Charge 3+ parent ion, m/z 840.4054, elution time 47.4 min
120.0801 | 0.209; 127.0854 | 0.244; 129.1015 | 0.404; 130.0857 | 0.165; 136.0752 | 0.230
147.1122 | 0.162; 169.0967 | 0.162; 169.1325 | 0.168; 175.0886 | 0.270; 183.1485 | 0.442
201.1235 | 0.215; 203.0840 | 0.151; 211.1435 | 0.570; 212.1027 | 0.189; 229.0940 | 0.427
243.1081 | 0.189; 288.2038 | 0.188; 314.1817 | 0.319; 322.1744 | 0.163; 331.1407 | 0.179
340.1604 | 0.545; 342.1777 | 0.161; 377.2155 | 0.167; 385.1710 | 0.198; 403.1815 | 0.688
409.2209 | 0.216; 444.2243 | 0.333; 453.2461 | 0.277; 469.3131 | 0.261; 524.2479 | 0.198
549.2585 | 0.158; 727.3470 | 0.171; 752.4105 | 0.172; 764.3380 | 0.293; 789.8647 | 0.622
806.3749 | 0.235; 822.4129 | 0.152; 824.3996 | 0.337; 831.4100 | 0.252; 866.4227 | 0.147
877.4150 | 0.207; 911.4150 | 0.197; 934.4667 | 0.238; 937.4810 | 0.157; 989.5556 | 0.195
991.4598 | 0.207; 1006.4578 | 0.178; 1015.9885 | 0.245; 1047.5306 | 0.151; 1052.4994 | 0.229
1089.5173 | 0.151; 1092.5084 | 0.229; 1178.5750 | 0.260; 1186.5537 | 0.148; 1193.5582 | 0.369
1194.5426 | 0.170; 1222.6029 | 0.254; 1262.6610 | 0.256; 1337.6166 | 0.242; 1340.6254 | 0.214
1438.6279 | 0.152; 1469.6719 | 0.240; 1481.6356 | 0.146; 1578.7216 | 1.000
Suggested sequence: GGNLFPNQLPGMDMIKQEGDTTR
Assignment confidence: 90%
Modified residues: none; Theoretical neutral mass: 2518.1944 Da; Error: -0.0 ppm; Share of listed intensity explained: 34%; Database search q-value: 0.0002; Measured neutral mass: 2518.194 Da
Fragment matches:
  120.0801 immonium F
  229.0940 b3
  314.1817 a4
  331.1407 y6-NH3++
  340.1604 int. PNQ
  342.1777 b4
  377.2155 y3
  453.2461 int. PNQL
  549.2585 y5
  789.8647 y14++
  806.3749 y7
  934.4667 y8
  1015.9885 y18++
  1047.5306 y9
  1089.5173 y19++
  1178.5750 y10
  1222.6029 y22-H2O++
  1578.7216 y14

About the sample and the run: Enzymatic digestion was performed using trypsin. Instrument and fragmentation method: Orbitrap Fusion Lumos, HCD.